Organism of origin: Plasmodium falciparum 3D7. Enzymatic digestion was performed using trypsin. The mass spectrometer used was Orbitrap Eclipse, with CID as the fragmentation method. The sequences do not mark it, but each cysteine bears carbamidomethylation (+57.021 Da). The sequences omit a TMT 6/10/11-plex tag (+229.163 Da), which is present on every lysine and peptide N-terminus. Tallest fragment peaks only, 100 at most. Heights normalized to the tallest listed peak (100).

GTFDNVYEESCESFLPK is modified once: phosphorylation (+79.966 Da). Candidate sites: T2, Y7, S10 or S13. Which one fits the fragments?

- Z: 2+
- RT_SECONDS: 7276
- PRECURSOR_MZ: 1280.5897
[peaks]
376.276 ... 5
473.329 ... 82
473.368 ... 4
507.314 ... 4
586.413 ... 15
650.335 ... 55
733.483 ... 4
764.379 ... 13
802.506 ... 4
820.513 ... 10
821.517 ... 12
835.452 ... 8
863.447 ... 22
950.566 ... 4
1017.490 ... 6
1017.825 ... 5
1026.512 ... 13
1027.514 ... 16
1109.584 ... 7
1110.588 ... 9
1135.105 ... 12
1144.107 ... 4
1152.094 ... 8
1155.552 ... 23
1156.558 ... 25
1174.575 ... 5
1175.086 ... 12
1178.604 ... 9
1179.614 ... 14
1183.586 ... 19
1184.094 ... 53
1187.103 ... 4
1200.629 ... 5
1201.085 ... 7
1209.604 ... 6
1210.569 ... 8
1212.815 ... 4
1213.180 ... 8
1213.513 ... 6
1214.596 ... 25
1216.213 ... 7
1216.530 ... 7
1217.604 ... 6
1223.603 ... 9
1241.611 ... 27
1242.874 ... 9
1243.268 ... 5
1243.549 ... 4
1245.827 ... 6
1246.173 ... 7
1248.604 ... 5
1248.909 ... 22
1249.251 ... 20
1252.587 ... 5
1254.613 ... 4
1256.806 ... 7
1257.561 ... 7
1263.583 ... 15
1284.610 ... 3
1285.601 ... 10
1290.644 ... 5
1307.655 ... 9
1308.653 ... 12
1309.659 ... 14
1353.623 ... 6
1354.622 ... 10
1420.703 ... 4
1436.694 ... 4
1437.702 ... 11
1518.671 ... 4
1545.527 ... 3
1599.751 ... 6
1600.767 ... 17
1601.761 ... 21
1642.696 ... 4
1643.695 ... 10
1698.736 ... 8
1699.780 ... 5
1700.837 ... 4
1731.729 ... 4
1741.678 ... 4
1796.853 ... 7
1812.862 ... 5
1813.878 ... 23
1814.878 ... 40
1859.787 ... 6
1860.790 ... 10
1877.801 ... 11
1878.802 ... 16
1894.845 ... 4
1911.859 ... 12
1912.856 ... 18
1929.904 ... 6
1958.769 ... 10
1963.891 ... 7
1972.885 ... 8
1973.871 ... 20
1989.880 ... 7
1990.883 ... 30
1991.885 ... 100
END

The modified site is S10, giving GTFDNVYEES[+79.9663]CESFLPK. Fits S10, not Y7: b7 at 1026.512 and b8 at 1155.552. Evidence: y5 at 820.513 and y7 at 1109.584. Fits S10. Does not fit S13. Modification at S10 explains b4 at 650.335, b6 at 863.447 and b8 at 1155.552; modification at T2 does not.

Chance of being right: 0.99
Matched peaks: y1 = 376.276 | y2 = 473.329 | a3 = 507.314 | y3 = 586.413 | b4 = 650.335 | y4 = 733.483 | b5 = 764.379 | y5-H2O = 802.506 | y5 = 820.513 | a6 = 835.452 | b6 = 863.447 | b7 = 1026.512 | b7 M+1 = 1027.514 | y7 = 1109.584 | y7 M+1 = 1110.588 | b8 = 1155.552 | b8 M+1 = 1156.558 | y8-H3PO4 = 1178.604 | y9-H3PO4 = 1307.655 | y9-H3PO4 M+1 = 1308.653 | y9-H3PO4 M+2 = 1309.659 | b10-H3PO4 = 1353.623 | b10-H3PO4 M+1 = 1354.622 | y10-H3PO4 = 1436.694 | y11-H3PO4 = 1599.751 | b12-H3PO4 = 1642.696 | y13-H3PO4 = 1812.862 | b15-H3PO4 = 1989.880